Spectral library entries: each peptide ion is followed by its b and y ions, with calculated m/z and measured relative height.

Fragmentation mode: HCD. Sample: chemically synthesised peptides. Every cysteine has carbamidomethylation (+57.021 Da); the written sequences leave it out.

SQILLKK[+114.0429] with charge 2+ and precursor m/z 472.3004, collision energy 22
  216.098 <100> <b2>
  261.156 <7> <y1>
  329.182 <30> <b3>
  364.755 <3> <y5++>
  389.251 <12> <y2>
  428.784 <3> <y6++>
  442.266 <9> <b4>
  502.335 <24> <y3>
  555.350 <4> <b5>
  615.419 <49> <y4>
  728.503 <65> <y5>

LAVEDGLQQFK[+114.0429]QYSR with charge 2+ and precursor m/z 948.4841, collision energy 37
  175.119 <30> <y1>
  185.128 <100> <b2>
  262.151 <30> <y2>
  284.197 <18> <b3>
  413.239 <5> <b4>
  425.214 <40> <y3>
  528.266 <3> <b5>
  553.273 <55> <y4>
  585.288 <5> <b6>
  795.411 <62> <y5>
  942.479 <84> <y6>
  1070.538 <88> <y7>
  1198.596 <95> <y8>
  1311.680 <23> <y9>
  1368.702 <75> <y10>
  1483.729 <52> <y11>
  1612.771 <32> <y12>
  1711.840 <7> <y13>

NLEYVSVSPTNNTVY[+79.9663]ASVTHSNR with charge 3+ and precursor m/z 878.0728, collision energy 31
  175.119 <12> <y1>
  228.134 <97> <b2>
  289.162 <8> <y2>
  357.177 <82> <b3>
  376.194 <17> <y3>
  513.253 <22> <y4>
  520.240 <28> <b4>
  614.300 <42> <y5>
  619.309 <10> <b5>
  713.369 <11> <y6>
  714.817 <10> <y12++>
  771.838 <8> <y13++>
  800.401 <24> <y7>
  822.362 <19> <y14++>
  870.889 <100> <y15++>
  914.405 <68> <y16++>
  963.939 <10> <y17++>
  1007.455 <32> <y18++>
  1056.989 <14> <y19++>
  1114.468 <47> <y9>
  1138.521 <13> <y20++>
  1213.536 <23> <y10>
  1314.584 <21> <y11>
  1428.627 <9> <y12>
  1542.670 <6> <y13>

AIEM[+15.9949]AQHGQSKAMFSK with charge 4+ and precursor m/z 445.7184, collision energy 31
  147.113 <74> <y1>
  185.128 <42> <b2>
  234.145 <45> <y2>
  356.197 <17> <y6++>
  381.213 <32> <y3>
  399.713 <9> <y7++>
  440.556 <13> <y12+++>
  489.567 <12> <y13+++>
  492.253 <34> <y9++>
  512.254 <27> <y4>
  532.582 <13> <y14+++>
  560.782 <100> <y10++>
  583.291 <64> <y5>
  624.811 <5> <y11++>
  660.330 <70> <y12++>
  711.386 <15> <y6>
  733.848 <24> <y13++>
  798.418 <27> <y7>
  983.498 <24> <y9>
  1120.557 <12> <y10>

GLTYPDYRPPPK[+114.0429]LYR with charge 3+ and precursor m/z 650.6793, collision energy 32
  171.113 <9> <b2>
  175.119 <3> <y1>
  272.160 <12> <b3>
  492.785 <4> <y7++>
  570.835 <1> <y8++>
  652.367 <86> <y9++>
  709.881 <10> <y10++>
  750.386 <3> <b12++>
  758.407 <100> <y11++>
  790.457 <1> <y5>
  839.939 <25> <y12++>
  887.510 <2> <y6>
  890.462 <39> <y13++>
  984.562 <18> <y7>

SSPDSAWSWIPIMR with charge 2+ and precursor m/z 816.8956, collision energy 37
  175.071 <3> <b2>
  175.119 <17> <y1>
  306.159 <7> <y2>
  387.151 <3> <b4>
  419.243 <3> <y3>
  516.296 <100> <y4>
  545.220 <2> <b6>
  629.380 <27> <y5>
  731.299 <2> <b7>
  815.460 <38> <y6>
  818.332 <2> <b8>
  902.492 <94> <y7>
  1088.571 <70> <y8>
  1159.608 <20> <y9>
  1246.640 <19> <y10>
  1361.667 <11> <y11>
  1458.720 <4> <y12>

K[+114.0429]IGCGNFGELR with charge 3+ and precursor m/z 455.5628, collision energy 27
  175.119 <11> <y1>
  288.203 <38> <y2>
  311.171 <9> <y5++>
  356.229 <14> <b2>
  372.677 <5> <b6++>
  413.251 <4> <b3>
  417.246 <31> <y3>
  446.211 <5> <b7++>
  474.267 <100> <y4>
  573.281 <10> <b4>
  621.336 <45> <y5>
  630.303 <14> <b5>
  735.378 <4> <y6>
  744.346 <34> <b6>
  792.400 <7> <y7>

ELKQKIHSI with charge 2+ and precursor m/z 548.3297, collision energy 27
  219.134 <33> <y2>
  243.134 <17> <b2>
  356.193 <58> <y3>
  427.266 <100> <y7++>
  439.266 <67> <b7++>
  469.277 <17> <y4>
  482.782 <100> <b8++>
  483.808 <75> <y8++>
  499.287 <17> <b4>
  597.372 <42> <y5>
  725.430 <67> <y6>
  740.466 <17> <b6>
  853.525 <58> <y7>
  877.525 <25> <b7>

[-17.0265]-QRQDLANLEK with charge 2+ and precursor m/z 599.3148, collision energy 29
  147.113 <54> <y1>
  276.155 <39> <y2>
  461.741 <15> <b8++>
  511.226 <29> <b4>
  624.310 <15> <b5>
  687.404 <14> <y6>
  695.347 <34> <b6>
  809.390 <80> <b7>
  922.474 <66> <b8>
  1051.517 <100> <b9>

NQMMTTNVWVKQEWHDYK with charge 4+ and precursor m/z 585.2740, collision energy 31
  147.113 <33> <y1>
  188.092 <3> <y4+++>
  243.109 <89> <b2>
  310.176 <100> <y2>
  374.149 <27> <b3>
  374.674 <7> <y5++>
  425.203 <24> <y3>
  473.567 <8> <y10+++>
  503.225 <4> <y7++>
  505.190 <8> <b4>
  506.589 <3> <y11+++>
  562.262 <25> <y4>
  567.272 <26> <y8++>
  578.286 <9> <y13+++>
  611.969 <14> <y14+++>
  616.807 <30> <y9++>
  655.649 <4> <y15+++>
  709.846 <77> <y10++>
  748.341 <23> <y5>
  759.380 <26> <y11++>
  816.402 <33> <y12++>
  866.926 <44> <y13++>
  877.384 <16> <y6>
  917.450 <75> <y14++>
  982.970 <22> <y15++>
  1005.442 <26> <y7>
  1133.537 <24> <y8>
  1232.606 <12> <y9>
  1418.685 <9> <y10>